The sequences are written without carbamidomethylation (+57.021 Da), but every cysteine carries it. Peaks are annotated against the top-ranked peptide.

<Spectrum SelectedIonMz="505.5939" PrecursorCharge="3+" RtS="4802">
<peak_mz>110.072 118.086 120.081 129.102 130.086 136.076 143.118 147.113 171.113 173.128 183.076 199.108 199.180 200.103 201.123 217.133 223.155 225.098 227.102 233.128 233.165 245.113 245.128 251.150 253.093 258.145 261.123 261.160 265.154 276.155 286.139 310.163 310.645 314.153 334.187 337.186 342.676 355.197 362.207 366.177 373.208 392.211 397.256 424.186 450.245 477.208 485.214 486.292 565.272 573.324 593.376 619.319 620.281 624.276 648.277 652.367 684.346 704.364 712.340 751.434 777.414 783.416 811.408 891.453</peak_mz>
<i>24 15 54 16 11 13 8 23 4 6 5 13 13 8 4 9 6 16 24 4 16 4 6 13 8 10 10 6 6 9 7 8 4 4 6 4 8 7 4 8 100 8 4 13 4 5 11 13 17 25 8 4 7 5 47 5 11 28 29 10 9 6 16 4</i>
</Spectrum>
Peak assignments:
- y1 +K, 147.113
- y2 +E, 276.155
- y3 +P, 373.208
- y4 +L, 486.292
- y5 +S, 573.324
- y6 +M, 704.364
- b2 +AQ, 200.103
- b4 +LH, 450.245
- b5 +D, 565.272
- b6 +F, 712.340
- b7 +V, 811.408
- y1-H2O, 129.102
- y1-NH3, 130.086
- y2-H2O, 258.145
- y3-H2O, 355.197
- b2-NH3, 183.076
- a6, 684.346
- a7, 783.416
- int. SL-CO, 173.128
- int. PE-CO, 199.108
- int. SL, 201.123
- int. LH-CO, 223.155
- int. HD-CO, 225.098
- int. PE, 227.102
- int. LH, 251.150
- int. HD, 253.093
- int. LHD, 366.177
- imm H, 110.072
- imm F, 120.081
Ranked matches: {"AQLHDFVMSLPEK": "firm, 99%"}
Mods: none
Formula: C68H107N17O20S
Calculated monoisotopic mass: 1513.7599 Da
Mass error: -0.0 ppm
Matched intensity: 63%
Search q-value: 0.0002

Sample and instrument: The sample comes from Dicentrarchus labrax. The sample: material: liver; time: 85 days of feeding. Peptides were produced with trypsin as the protease. Data were collected on Q Exactive.